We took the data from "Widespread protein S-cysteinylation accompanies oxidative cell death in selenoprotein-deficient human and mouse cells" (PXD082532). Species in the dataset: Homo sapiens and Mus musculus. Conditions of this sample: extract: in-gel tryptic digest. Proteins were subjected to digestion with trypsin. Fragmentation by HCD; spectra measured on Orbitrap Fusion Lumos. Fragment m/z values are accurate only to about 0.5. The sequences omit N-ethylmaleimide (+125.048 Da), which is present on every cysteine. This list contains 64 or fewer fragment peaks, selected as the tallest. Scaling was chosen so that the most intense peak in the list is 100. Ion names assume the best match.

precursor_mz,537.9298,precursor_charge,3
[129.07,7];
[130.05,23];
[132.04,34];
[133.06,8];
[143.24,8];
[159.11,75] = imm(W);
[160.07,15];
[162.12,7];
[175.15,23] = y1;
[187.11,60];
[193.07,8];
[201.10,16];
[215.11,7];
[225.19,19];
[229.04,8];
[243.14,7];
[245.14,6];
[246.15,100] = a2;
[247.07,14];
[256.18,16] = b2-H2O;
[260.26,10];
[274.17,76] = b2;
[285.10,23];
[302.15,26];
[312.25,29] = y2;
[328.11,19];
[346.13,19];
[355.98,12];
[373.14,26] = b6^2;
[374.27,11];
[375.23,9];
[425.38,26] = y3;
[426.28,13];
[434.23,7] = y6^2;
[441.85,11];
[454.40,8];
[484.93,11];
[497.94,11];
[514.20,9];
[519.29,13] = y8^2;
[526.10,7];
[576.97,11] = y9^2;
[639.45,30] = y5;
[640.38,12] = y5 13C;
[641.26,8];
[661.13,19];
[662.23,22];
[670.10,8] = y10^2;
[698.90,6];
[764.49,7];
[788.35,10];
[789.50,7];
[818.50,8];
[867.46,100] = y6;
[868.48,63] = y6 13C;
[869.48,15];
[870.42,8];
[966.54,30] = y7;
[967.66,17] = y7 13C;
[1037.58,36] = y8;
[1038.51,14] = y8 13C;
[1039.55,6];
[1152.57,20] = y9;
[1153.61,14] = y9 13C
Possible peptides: {"SWWDAVCTLIHR": "near certain, 99%"}
Neutral mass: 1610.768 Da
Residues whose order the peaks leave open: S1-W2, T8-L9